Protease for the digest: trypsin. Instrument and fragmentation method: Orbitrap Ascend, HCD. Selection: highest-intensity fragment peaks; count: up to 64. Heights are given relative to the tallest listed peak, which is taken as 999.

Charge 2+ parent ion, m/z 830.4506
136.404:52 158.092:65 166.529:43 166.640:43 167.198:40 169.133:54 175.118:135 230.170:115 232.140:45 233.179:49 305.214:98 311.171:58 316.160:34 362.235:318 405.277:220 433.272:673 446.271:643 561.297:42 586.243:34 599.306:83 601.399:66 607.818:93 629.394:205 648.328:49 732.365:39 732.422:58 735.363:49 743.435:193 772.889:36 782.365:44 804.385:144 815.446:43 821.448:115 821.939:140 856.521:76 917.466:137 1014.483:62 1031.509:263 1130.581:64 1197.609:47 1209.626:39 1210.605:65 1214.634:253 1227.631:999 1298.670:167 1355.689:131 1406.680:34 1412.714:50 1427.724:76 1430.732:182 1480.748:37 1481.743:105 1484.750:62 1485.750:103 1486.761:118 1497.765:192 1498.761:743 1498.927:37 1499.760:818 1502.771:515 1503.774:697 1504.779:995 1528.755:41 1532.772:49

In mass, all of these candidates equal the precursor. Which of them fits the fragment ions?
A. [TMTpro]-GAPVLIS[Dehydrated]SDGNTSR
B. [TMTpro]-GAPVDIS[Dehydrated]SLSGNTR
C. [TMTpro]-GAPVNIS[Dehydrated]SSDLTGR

Candidate C.

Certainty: 0.85
Peaks accounted for: y1 = 175.118, y2 = 232.140, y4 = 446.271, y5 = 561.297, y6 = 648.328, y7 = 735.363, y8 = 804.385, y9 = 917.466, y10 = 1031.509, y11 = 1130.581, y12 = 1227.631, y13 = 1298.670, b1 = 362.235, b2 = 433.272, b4 = 629.394, b5 = 743.435, b6 = 856.521, b10 = 1214.634, y1-NH3 = 158.092, y3-NH3 = 316.160, y10-NH3 = 1014.483, y12-H2O = 1209.626, y12-NH3 = 1210.605, b10-NH3 = 1197.609, a2 = 405.277, a4 = 601.399, prec-H2O++ = 821.448, prec-NH3++ = 821.939, int PVN = 311.171, cleaved tag = 305.214